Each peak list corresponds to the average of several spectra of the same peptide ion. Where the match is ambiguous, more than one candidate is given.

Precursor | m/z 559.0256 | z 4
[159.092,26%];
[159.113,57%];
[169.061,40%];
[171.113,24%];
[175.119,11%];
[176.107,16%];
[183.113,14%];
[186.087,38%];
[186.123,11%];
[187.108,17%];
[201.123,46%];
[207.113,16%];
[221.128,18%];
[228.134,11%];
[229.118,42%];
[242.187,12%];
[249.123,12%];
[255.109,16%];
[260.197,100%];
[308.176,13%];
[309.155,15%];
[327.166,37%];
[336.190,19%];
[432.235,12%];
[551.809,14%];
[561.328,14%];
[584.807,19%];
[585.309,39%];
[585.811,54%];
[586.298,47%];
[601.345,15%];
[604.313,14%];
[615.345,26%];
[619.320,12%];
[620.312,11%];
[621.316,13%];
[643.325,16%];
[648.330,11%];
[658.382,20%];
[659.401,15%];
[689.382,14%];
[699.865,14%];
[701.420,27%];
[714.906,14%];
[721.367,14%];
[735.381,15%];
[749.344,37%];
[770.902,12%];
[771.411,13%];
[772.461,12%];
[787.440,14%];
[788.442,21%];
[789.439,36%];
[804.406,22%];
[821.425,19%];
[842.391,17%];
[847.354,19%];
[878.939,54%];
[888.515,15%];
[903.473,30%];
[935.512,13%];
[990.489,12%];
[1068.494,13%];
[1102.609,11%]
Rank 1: ANS[Carbamidomethyl]VDTVMGPLTWDEKGDLK, probability 90%
Modifications: carbamidomethylation on S3 | Formula: C96H153N25O34S | Calculated monoisotopic mass: 2232.0732 Da | Source protein: Leu/Ile/Val-binding protein (livJ, P0AD96)
Fragment annotation:
immonium W 159.092
b(2)-17 169.061
b(2) 186.087
y(2)-18 242.187
y(2) 260.197
y(6)-18^2 336.190
y(6) 689.382
y(7) 804.406
y(8) 990.489

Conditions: Sample organism: Escherichia coli. The experiment used HCD for fragmentation.